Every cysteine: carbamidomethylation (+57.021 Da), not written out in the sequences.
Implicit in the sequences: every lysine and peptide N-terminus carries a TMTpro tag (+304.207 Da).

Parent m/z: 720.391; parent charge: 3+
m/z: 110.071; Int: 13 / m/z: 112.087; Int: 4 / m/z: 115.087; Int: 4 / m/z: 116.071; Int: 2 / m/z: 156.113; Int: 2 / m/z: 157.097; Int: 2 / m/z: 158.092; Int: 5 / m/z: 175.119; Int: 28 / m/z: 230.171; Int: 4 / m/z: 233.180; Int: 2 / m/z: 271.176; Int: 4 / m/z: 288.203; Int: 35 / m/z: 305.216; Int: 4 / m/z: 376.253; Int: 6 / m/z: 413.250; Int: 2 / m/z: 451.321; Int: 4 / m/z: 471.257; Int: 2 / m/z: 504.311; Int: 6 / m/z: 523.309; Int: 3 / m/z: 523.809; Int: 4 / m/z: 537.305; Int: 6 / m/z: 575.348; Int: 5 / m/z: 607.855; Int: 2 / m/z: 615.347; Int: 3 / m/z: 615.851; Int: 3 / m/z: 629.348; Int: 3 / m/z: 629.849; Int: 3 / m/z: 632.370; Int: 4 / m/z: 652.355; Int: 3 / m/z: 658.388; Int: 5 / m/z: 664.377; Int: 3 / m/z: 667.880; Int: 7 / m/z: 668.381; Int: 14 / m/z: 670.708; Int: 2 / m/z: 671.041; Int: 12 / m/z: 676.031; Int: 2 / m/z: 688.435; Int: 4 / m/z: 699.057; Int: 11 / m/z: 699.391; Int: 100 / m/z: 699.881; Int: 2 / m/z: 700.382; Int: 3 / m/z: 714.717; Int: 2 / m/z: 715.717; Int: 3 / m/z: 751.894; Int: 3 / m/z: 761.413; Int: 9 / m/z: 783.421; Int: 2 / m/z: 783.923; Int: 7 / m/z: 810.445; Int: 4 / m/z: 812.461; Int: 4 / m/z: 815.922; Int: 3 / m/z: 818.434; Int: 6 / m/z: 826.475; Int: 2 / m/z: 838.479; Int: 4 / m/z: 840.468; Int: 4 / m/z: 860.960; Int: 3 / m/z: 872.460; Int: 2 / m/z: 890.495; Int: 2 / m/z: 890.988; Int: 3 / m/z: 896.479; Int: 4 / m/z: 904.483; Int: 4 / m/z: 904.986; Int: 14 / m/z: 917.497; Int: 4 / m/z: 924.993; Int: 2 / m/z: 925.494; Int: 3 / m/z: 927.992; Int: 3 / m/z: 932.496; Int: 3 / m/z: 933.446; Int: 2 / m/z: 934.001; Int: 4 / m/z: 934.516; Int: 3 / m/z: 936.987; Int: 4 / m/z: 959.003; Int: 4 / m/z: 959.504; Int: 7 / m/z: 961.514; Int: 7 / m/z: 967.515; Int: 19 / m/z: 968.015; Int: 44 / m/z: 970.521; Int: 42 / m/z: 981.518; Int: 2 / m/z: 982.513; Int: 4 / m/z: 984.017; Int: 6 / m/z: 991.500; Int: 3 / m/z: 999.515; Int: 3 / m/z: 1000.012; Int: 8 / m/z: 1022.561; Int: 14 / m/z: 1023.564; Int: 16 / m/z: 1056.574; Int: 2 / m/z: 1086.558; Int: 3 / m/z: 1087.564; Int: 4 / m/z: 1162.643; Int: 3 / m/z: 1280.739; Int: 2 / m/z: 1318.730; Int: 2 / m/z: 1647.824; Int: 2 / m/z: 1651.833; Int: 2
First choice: AQAGEGVRPSPM[Oxidation]QLELR (prob. 98%)
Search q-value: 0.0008
Precursor neutral mass: 2158.151 Da
Order taken from the database: P9-S10, P11-M12, Q13-E15
Marked peaks: y1 (175.119); y2 (288.203); y5 (658.388); y9 (1086.558); y12++ (699.881); b1 (376.253); b2 (504.311); b3 (575.348); b4 (632.370); b5 (761.413); b6 (818.434); b7 (917.497); b8++ (537.305); b10++ (629.348); y1-NH3 (158.092); y2-NH3 (271.176); y7-CH4SO (838.479); y9-CH4SO (1022.561); y12-CH4SO++ (667.880); b4-NH3 (615.347); b8-NH3 (1056.574); b16-H2O++ (984.017); p-CH4SO+++ (699.057); p-NH3+++ (714.717); Imm-R-NH3 (112.087); cleaved tag (305.216); b10++ M+1 (629.849); y12++ M+1 (700.382); y9-CH4SO M+1 (1023.564); y9 M+1 (1087.564)

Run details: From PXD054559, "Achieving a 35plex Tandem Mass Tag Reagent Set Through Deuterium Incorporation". The biological source of the sample is Homo sapiens. Recorded for this sample: material: cells. The proteins were cleaved with trypsin. Fragmentation used: HCD.